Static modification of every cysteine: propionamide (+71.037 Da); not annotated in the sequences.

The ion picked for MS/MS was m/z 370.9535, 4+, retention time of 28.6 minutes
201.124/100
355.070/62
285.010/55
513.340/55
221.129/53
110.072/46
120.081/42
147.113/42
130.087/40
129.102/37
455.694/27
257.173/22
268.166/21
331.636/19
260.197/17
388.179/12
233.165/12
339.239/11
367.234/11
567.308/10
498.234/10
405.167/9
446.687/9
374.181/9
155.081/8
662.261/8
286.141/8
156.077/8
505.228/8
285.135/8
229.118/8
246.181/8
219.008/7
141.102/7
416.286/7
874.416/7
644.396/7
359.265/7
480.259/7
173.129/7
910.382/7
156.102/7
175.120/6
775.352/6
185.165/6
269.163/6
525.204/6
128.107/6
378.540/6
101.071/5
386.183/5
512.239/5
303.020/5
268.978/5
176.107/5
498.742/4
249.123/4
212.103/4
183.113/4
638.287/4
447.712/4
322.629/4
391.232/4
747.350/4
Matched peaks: 110.072 = Imm-H, 120.081 = Imm-F, 129.102 = y1-H2O, 130.087 = y1-NH3, 147.113 = y1, 173.129 = a2, 183.113 = b2-H2O, 201.124 = b2, 260.197 = y2, 286.141 = int GDI, 359.265 = y3, 378.540 = y10 3+, 386.183 = int TFH, 391.232 = y7 2+, 447.712 = b8 2+, 505.228 = b9 2+, 567.308 = y10 2+, 644.396 = y6
Call: VTFHTNHGDIVIK
ID confidence: near certain, 99%
Modified residues: none; Molecular formula: C67H105N19O19; Calculated mass: 1479.7834 Da; Explained intensity: 40%; Bond coverage: 9 of 12; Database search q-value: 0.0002; Measured neutral mass: 1479.785 Da; Stretches of unproven order: V1-T2, H4-N6

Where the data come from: Enzymatic digestion was performed using trypsin. Source instrument: Q Exactive.